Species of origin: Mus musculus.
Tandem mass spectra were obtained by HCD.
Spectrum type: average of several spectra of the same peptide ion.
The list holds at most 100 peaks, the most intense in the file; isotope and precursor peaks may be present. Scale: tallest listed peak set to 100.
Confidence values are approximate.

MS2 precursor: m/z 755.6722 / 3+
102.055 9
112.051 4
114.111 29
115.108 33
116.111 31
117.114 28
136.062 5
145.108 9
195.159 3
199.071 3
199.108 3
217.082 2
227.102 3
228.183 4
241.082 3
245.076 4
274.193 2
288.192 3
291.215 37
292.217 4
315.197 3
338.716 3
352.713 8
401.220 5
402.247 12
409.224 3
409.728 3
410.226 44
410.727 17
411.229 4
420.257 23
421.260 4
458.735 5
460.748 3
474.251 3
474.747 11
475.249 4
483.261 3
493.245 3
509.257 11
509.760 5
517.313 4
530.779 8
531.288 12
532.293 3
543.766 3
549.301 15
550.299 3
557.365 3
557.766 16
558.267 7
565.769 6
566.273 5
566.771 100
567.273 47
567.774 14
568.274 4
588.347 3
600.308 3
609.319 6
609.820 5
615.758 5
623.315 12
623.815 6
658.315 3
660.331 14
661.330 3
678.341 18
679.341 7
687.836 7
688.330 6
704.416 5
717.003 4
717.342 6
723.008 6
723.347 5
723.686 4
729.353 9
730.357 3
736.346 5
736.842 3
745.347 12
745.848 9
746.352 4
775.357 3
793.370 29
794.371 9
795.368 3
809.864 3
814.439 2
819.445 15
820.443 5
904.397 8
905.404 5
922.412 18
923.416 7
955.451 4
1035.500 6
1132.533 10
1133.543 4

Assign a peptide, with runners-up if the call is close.
1. (+144.10)-K(+144.10)ASEDES(+79.97)DLEDEEEK(+144.10) (prob. 99%)

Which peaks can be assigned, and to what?
- 102.06: imm. E
- 114.11: tag reporter
- 115.11: tag reporter
- 116.11: tag reporter
- 117.11: tag reporter
- 145.11: whole tag
- 199.07: internal SE-H2O
- 217.08: internal SE
- 245.08: internal ED
- 288.19: b3^2+
- 291.22: y1
- 292.22: y1 isotope
- 352.71: b4^2+
- 401.22: b5-H2O^2+
- 402.25: y2-H2O
- 410.23: b5^2+
- 410.73: b5^2+ isotope
- 411.23: b5^2+ 2nd isotope
- 420.26: y2
- 421.26: y2 isotope
- 474.75: b6^2+
- 475.25: b6^2+ isotope
- 509.26: b7-H3PO4^2+
- 509.76: b7-H3PO4^2+ isotope
- 531.29: y3-H2O
- 532.29: y3-H2O isotope
- 549.30: y3
- 550.30: y3 isotope
- 557.37: b3-H2O
- 566.77: b8-H3PO4^2+
- 567.27: b8-H3PO4^2+ isotope
- 567.77: b8-H3PO4^2+ 2nd isotope
- 568.27: b8-H3PO4^2+ 3rd isotope
- 615.76: b8^2+
- 623.32: b9-H3PO4^2+
- 623.82: b9-H3PO4^2+ isotope
- 660.33: y4-H2O
- 661.33: y4-H2O isotope
- 678.34: y4
- 679.34: y4 isotope
- 687.84: b10-H3PO4^2+
- 688.33: b10-H3PO4^2+ isotope
- 704.42: b4
- 723.01: precursor-H3PO4^3+
- 723.35: precursor-H3PO4^3+ isotope
- 723.69: precursor-H3PO4^3+ 2nd isotope
- 745.35: b11-H3PO4^2+
- 745.85: b11-H3PO4^2+ isotope
- 746.35: b11-H3PO4^2+ 2nd isotope
- 775.36: y5-H2O
- 793.37: y5
- 794.37: y5 isotope
- 795.37: y5 2nd isotope
- 809.86: b12-H3PO4^2+
- 819.45: b5
- 820.44: b5 isotope
- 904.40: y6-H2O
- 905.40: y6-H2O isotope
- 922.41: y6
- 923.42: y6 isotope
- 1035.50: y7
- 1132.53: b8-H3PO4
- 1133.54: b8-H3PO4 isotope

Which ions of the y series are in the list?
y1, y2, y3, y4, y5, y6 and y7.

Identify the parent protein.
DNA replication licensing factor MCM3 (Mcm3, P25206), residues 666 to 680.

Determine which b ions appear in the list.
b3, b4, b5, b6 and b8.